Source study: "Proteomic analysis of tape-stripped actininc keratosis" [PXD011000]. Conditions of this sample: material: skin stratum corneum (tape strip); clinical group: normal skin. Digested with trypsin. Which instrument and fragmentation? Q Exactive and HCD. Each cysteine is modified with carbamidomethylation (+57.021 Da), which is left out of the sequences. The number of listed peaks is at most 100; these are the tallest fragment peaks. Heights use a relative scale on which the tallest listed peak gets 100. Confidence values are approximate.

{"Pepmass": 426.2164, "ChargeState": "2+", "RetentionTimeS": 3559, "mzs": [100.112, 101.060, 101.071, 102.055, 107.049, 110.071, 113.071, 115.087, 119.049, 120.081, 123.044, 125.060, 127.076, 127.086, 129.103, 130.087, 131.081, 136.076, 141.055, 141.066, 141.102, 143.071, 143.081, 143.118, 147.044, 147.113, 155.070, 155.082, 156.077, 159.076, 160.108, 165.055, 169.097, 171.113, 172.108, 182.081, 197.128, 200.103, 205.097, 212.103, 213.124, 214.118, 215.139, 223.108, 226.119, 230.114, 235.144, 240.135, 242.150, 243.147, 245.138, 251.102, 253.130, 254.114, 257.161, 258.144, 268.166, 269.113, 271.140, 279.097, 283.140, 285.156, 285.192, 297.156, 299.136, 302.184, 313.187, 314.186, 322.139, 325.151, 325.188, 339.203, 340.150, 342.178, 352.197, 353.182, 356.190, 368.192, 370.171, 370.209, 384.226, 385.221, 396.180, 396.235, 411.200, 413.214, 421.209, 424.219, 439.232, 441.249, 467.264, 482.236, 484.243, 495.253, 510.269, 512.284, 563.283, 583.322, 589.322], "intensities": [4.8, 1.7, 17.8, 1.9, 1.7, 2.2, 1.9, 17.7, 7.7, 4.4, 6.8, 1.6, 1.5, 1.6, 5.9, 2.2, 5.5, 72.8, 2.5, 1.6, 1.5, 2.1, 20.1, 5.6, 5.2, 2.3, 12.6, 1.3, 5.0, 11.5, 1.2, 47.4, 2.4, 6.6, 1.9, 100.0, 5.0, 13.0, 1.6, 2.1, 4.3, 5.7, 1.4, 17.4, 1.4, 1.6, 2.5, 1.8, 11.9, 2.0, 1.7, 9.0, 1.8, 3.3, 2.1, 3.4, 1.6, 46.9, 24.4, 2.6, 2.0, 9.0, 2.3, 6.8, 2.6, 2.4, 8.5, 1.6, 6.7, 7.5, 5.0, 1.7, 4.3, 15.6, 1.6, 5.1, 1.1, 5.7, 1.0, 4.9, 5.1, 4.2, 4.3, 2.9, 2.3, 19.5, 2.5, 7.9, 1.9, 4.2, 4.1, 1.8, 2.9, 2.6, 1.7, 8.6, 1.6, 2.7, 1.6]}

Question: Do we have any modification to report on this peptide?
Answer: Negative.

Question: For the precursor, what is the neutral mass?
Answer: From (m/z − 1.00728) × 2 we get 850.418 Da.

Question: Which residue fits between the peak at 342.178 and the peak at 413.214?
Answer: It works out to 71.036, which fits alanine (A) (residue mass 71.037).

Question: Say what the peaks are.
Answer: 101.071 = Imm-Q; 115.087 = a2+; 131.081 = AS-CO internal; 136.076 = Imm-Y; 141.066 = AS-H2O internal; 143.081 = b2+; 143.118 = AV-CO internal; 159.076 = AS internal; 171.113 = AV internal; 172.108 = AQ-CO internal; 182.081 = y1+; 200.103 = AQ internal; 240.135 = VAS-H2O internal; 242.150 = AAV internal; 243.147 = a3+; 251.102 = y2-H2O+; 253.130 = b3-H2O+; 254.114 = b3-NH3+; 258.144 = VAS internal; 269.113 = y2+; 271.140 = b3+; 313.187 = AAVA internal; 322.139 = y3-H2O+; 325.151 = b4-NH3+; 340.150 = y3+; 342.178 = b4+; 370.209 = QAAV internal; 385.221 = a5+; 413.214 = b5+; 421.209 = y4-H2O+; 495.253 = b6-NH3+; 512.284 = b6+; 563.283 = y6-H2O+; 583.322 = b7+

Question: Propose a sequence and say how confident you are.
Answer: AAQAAVASY (confidence 0.99)

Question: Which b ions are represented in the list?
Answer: b2, b3, b4, b5, b6 and b7.

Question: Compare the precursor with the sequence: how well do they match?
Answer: m/z (calc) = 426.2165; error = -0.3 ppm.

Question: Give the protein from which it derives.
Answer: Cystatin-M (CST6, Q15828), residues 51 to 59.

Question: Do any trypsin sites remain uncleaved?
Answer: Missed sites: 0.